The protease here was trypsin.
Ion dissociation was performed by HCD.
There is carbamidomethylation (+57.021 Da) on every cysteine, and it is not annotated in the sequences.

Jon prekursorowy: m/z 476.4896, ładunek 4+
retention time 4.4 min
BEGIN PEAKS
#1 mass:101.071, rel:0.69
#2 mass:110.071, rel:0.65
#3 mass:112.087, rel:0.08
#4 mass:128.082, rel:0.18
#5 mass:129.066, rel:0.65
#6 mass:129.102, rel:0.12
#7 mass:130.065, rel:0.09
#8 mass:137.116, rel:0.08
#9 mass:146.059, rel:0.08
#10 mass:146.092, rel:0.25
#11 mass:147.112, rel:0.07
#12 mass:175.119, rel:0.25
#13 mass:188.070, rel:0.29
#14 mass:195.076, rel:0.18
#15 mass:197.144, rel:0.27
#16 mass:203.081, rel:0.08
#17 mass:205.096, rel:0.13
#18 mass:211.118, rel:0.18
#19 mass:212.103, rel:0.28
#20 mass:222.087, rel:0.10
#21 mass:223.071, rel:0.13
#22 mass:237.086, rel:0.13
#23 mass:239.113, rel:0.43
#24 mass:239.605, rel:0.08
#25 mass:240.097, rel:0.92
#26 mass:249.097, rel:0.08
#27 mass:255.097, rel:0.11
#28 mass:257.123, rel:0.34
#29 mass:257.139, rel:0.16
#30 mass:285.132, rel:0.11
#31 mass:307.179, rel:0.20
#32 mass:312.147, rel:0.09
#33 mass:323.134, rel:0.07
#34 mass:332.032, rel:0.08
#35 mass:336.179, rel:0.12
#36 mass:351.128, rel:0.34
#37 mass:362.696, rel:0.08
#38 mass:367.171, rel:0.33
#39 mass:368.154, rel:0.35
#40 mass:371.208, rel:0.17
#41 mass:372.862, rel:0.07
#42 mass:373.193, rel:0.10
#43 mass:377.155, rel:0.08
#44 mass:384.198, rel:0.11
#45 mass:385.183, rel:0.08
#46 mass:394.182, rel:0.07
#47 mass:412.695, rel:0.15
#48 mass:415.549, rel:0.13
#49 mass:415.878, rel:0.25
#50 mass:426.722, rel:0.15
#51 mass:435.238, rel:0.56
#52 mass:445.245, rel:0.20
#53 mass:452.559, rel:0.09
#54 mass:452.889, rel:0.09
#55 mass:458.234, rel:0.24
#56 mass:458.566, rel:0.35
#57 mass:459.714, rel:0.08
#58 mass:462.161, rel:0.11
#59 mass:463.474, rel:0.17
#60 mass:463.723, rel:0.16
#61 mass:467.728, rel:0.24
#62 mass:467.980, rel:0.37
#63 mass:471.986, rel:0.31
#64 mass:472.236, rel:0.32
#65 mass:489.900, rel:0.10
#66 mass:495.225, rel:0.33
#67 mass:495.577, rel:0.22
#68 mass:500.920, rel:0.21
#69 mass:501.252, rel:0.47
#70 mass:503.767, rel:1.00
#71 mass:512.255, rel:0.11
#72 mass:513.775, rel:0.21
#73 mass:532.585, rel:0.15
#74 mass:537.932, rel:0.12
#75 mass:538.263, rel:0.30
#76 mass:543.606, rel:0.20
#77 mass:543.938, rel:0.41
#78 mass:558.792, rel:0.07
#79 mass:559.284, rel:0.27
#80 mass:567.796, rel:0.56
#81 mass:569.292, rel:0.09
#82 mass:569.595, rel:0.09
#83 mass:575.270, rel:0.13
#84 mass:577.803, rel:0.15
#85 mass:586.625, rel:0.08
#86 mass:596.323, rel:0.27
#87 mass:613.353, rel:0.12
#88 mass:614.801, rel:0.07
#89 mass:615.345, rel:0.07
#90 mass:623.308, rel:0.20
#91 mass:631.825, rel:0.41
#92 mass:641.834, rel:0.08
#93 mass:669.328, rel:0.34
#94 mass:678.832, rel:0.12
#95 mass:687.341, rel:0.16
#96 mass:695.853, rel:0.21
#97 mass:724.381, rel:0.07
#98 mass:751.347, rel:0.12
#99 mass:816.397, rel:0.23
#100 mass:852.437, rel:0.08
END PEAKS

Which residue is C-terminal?
Arginine, R.

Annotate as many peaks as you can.
y1 +R (175.119), y5 (613.353), y5^2 (307.179), y6^2 +Q (371.208), y7^2 +Q (435.238), y8^2 +H (503.767), y8^3 (336.179), y9^2 +Q (567.796), y10^2 +Q (631.825), y11^2 +Q (695.853), b2 +QQ (257.123), b3 +Q (385.183), b12^2 (751.347), y5-NH3 (596.323), y6-NH3 (724.381), y6-NH3^2 (362.696), y7-NH3 (852.437), y7-NH3^2 (426.722), y9-NH3^2 (559.284), y10-NH3^2 (623.308), y11-NH3^2 (687.341), b2-H2O (239.113), b2-NH3 (240.097), b3-H2O (367.171), b3-NH3 (368.154), b4-H2O (495.225), a1 (101.071), p-H2O^4 (471.986), p-NH3^4 (472.236), int PN (212.103), int QQH (394.182), immonium H (110.071), immonium R-NH3 (112.087)

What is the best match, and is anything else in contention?
QQQQQQQHQQPNRAR
Est. probability: 0.99
Runners-up: none close

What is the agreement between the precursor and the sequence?
A theoretical m/z of 476.4902 puts the error at -1.3 ppm.

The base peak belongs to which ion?
m/z 503.767 is due to y8^2, that is, the last 8 residues (HQQPNRAR), charge 2+.

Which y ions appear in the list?
y1, y5, y6, y7, y8, y9, y10 and y11.